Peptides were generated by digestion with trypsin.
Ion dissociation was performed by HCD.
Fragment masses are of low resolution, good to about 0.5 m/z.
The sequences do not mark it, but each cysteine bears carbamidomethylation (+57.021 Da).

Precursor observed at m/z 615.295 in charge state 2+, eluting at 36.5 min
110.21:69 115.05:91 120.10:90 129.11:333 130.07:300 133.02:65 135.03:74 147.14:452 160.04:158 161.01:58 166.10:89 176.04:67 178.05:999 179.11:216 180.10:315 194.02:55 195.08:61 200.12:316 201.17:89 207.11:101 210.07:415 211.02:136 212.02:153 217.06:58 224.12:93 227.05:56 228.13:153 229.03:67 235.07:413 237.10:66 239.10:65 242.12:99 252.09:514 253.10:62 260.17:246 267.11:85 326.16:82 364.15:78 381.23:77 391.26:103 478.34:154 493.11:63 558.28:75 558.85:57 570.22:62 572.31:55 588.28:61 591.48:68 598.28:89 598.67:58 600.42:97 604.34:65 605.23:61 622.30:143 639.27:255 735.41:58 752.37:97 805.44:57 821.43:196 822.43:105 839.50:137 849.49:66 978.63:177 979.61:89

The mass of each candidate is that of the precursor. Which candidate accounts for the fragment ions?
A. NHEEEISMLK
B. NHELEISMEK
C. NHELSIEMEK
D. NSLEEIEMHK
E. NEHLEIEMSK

Candidate A: NHEEEISMLK.

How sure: confident
Fragment matches:
  147.14 y1
  260.17 y2
  391.26 y3
  478.34 y4
  591.48 y5
  849.49 y7
  978.63 y8
  558.28 y9(2+)
  252.09 b2
  381.23 b3
  639.27 b5
  752.37 b6
  839.50 b7
  129.11 y1-18
  242.12 y2-18
  235.07 b2-17
  364.15 b3-17
  493.11 b4-17
  622.30 b5-17
  735.41 b6-17
  821.43 b7-18
  224.12 a2
  110.21 immonium H
  822.43 b7-18 iso1
  979.61 y8 iso1